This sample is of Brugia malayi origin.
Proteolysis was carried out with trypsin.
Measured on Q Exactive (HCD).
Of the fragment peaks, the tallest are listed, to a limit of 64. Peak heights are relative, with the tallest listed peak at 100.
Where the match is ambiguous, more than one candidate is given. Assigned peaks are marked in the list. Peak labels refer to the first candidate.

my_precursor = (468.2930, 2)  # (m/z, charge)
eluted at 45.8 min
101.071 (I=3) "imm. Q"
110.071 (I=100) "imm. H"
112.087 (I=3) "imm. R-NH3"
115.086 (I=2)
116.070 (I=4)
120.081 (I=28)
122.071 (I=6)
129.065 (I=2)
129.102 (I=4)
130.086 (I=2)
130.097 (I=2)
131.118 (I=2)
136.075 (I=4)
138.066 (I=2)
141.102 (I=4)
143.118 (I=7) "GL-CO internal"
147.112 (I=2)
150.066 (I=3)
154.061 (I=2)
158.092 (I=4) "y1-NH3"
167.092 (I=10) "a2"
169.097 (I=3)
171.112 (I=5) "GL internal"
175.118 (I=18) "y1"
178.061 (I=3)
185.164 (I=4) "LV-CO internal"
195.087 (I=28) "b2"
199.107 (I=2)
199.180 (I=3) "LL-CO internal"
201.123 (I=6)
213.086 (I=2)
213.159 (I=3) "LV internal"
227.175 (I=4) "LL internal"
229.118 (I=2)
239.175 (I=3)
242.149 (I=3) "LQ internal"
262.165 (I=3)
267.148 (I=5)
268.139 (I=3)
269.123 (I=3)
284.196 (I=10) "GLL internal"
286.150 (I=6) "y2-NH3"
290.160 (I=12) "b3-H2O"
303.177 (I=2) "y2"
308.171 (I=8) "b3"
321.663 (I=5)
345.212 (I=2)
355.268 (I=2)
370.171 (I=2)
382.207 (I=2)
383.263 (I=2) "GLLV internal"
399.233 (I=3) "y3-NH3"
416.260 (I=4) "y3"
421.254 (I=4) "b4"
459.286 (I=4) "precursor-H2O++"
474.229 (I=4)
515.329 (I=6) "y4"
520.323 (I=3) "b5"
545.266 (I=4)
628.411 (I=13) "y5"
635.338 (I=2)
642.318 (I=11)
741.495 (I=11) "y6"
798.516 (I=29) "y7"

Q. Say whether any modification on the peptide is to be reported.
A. No modification to report.

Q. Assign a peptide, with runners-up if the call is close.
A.
1) HGLLVLQR (almost certain)